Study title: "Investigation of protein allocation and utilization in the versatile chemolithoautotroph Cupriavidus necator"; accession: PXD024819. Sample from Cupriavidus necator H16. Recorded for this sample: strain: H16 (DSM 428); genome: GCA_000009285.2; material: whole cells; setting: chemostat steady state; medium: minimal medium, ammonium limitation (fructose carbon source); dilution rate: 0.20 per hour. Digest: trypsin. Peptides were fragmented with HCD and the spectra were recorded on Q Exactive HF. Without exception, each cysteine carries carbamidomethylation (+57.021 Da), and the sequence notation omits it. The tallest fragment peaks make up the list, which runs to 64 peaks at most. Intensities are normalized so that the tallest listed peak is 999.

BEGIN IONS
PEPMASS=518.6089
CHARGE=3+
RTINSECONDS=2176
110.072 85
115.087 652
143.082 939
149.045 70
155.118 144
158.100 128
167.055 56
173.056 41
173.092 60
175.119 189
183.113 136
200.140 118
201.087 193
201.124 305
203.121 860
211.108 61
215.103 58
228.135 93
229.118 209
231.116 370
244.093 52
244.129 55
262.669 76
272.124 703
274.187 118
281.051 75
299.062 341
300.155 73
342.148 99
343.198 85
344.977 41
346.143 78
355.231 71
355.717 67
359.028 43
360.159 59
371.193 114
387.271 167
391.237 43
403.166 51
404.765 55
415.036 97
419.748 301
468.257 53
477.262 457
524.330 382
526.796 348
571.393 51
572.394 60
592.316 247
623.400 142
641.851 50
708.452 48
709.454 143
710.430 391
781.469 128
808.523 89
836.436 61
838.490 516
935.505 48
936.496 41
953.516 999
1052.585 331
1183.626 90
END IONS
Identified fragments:
175.119 → y1 +R
274.187 → y2 +V
387.271 → y3 +L
524.330 → y4 +H
262.669 → y4++
623.400 → y5 +V
710.430 → y6 +S
355.717 → y6++
781.469 → y7 +A
391.237 → y7++
838.490 → y8 +G
419.748 → y8++
953.516 → y9 +D
477.262 → y9++
1052.585 → y10 +V
526.796 → y10++
1183.626 → y11 +M
592.316 → y11++
641.851 → y12++ +V
143.082 → b2 +AA
272.124 → b3 +E
371.193 → b4 +V
935.505 → y9-H2O
936.496 → y9-NH3
468.257 → y9-H2O++
115.087 → a2
244.129 → a3
343.198 → a4
173.056 → int(DG)
173.092 → int(AE-CO)
201.087 → int(AE)
201.124 → int(EV-CO)
203.121 → int(VM-CO)
211.108 → int(EV-H2O)
215.103 → int(VD)
229.118 → int(EV)
231.116 → int(VM)
244.093 → int(DGA)
300.155 → int(AEV)
342.148 → int(EVM-H2O)
346.143 → int(MVD)
360.159 → int(EVM)
403.166 → int(MVDG)
110.072 → imm H
Leading candidate: AAEVMVDGASVHLVR [0.99]
Modifications: none | Formula: C66H112N20O21S | Calculated monoisotopic mass: 1552.8032 Da | Precursor error: +1.1 ppm | Cleavages seen: 13 of 14 | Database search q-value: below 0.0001 | Organism: Cupriavidus necator